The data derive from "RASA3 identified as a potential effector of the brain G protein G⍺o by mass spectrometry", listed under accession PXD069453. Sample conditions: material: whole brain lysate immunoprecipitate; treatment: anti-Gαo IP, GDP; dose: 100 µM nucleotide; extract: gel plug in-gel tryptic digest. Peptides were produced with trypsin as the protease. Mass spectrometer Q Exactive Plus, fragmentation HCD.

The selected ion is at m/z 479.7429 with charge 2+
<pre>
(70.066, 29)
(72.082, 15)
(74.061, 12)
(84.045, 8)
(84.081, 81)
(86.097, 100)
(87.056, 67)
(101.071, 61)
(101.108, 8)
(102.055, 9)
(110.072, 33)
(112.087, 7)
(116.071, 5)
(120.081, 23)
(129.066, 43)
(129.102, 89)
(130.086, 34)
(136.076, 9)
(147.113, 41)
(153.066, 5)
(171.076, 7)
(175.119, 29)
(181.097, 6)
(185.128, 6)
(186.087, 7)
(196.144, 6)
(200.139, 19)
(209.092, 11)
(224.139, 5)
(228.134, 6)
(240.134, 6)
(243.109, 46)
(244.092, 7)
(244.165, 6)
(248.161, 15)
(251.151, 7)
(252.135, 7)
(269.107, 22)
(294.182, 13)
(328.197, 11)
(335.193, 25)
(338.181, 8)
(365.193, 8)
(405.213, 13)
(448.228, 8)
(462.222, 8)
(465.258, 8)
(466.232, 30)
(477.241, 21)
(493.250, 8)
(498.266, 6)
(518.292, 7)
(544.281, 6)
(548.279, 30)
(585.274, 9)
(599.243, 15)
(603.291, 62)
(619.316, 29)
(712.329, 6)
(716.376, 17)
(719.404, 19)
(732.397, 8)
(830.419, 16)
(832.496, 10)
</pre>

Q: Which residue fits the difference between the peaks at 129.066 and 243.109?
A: For a gap of 114.043, the match is asparagine (N), with residue mass 114.043.

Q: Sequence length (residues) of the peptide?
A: 9 residues long.

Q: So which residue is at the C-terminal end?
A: Lysine (K)

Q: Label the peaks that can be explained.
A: Imm-T (74.061), Imm-K-NH3 (84.081), Imm-L/I (86.097), Imm-N (87.056), a2 (101.071), Imm-K (101.108), Imm-H (110.072), b2 (129.066), y1-H2O (129.102), y1-NH3 (130.086), y1 (147.113), int. AN (186.087), int. NI-CO (200.139), int. NI (228.134), b3 (243.109), y2 (248.161), int. IH (251.151), int. HM (269.107), y3 (335.193), b4-H2O (338.181), int. NIH (365.193), a5 (465.258), y4 (466.232), b5 (493.250), y5 (603.291), y6 (716.376), y7 (830.419)

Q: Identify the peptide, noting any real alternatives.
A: GANIHMSTK
Conf.: 0.99

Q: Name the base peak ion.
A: The m/z 86.097 peak is Imm-L/I, meaning the immonium ion of leucine or isoleucine.